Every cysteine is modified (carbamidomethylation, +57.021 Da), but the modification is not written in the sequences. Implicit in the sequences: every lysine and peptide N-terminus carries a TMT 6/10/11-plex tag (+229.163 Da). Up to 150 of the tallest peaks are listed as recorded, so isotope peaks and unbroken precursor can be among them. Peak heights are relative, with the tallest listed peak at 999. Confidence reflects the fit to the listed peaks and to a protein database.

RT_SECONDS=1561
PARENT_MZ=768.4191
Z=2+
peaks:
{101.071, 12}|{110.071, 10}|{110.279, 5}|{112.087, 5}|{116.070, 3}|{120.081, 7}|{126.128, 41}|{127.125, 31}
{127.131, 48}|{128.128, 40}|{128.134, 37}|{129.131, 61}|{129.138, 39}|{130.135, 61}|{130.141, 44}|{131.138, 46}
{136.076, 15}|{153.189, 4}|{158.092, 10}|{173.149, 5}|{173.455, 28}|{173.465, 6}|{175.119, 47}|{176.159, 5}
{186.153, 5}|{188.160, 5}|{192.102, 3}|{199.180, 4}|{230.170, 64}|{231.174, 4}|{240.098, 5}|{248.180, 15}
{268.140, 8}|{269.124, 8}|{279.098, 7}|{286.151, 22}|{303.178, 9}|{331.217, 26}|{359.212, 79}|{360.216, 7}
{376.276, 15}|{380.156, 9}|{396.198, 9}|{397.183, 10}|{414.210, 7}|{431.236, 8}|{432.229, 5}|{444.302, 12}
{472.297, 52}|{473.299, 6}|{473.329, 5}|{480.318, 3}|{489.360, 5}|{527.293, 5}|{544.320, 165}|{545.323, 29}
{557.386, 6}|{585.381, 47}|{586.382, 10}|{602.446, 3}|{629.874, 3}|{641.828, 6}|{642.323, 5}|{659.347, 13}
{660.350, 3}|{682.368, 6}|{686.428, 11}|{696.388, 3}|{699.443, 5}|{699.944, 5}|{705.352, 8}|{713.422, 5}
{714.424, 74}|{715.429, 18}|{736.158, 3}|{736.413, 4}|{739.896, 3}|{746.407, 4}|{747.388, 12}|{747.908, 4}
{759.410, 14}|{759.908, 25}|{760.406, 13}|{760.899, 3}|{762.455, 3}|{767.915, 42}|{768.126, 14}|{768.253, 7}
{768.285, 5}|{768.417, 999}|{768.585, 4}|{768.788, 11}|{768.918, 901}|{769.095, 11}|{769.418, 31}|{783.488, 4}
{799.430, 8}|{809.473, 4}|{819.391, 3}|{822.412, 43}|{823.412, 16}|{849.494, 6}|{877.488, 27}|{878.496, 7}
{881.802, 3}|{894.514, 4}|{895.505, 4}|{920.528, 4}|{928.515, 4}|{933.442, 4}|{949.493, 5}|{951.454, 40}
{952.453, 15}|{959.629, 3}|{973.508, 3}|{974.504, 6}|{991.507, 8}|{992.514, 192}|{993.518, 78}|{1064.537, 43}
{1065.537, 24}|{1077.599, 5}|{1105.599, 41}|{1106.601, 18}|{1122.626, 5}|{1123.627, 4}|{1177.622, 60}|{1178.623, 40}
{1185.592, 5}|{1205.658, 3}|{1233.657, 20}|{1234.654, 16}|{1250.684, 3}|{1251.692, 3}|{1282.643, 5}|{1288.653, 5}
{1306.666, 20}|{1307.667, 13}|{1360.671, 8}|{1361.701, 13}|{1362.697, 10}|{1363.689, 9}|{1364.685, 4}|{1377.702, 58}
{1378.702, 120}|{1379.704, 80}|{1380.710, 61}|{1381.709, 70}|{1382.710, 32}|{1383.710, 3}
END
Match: ELLEYDLQQR
Confidence: confident, 99%
Chemical formula: C65[13C]4H111N16[15N]O22; Theoretical neutral mass: 1534.8194 Da; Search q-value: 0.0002; Protein: E3 ubiquitin-protein ligase UBR4 (UBR4, Q5T4S7); Precursor neutral mass: 1534.824 Da; Order not fixed by the main ion series: none
Marked peaks: 101.071: imm. Q, 112.087: imm. R-NH3, 126.128: tag reporter, 127.125: tag reporter, 127.131: tag reporter, 128.128: tag reporter, 128.134: tag reporter, 129.131: tag reporter, 129.138: tag reporter, 130.135: tag reporter, 130.141: tag reporter, 131.138: tag reporter, 136.076: imm. Y, 158.092: y1-NH3, 175.119: y1, 230.170: whole tag, 231.174: whole tag M+1, 279.098: internal YD, 286.151: y2-NH3, 303.178: y2, 331.217: a1, 359.212: b1, 360.216: b1 M+1, 414.210: y3-NH3, 431.236: y3, 444.302: a2, 472.297: b2, 473.299: b2 M+1, 527.293: y4-NH3, 544.320: y4, 545.323: y4 M+1, 557.386: a3, 585.381: b3, 586.382: b3 M+1, 659.347: y5, 660.350: y5 M+1, 686.428: a4, 714.424: b4, 715.429: b4 M+1, 759.410: prec-H2O^2+, 759.908: prec-NH3^2+, 760.406: prec-NH3^2+ M+1, 768.417: prec^2+, 768.918: prec^2+ M+1, 769.418: prec^2+ M+2, 822.412: y6, 823.412: y6 M+1, 849.494: a5, 877.488: b5, 878.496: b5 M+1, 933.442: y7-H2O, 951.454: y7, 952.453: y7 M+1, 974.504: b6-H2O, 992.514: b6, 993.518: b6 M+1, 1064.537: y8, 1065.537: y8 M+1, 1077.599: a7, 1105.599: b7, 1106.601: b7 M+1, 1177.622: y9, 1178.623: y9 M+1, 1205.658: a8, 1233.657: b8, 1234.654: b8 M+1

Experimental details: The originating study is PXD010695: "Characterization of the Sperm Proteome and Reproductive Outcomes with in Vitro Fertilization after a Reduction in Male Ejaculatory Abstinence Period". The specimen is from Homo sapiens. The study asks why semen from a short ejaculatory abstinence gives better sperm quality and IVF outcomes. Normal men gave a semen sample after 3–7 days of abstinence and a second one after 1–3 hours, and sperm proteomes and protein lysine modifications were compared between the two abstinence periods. Conditions of this sample: material: sperm from semen; clinical group: normal. Protein digestion was performed with trypsin. MS instrument: Orbitrap Fusion | fragmentation: HCD.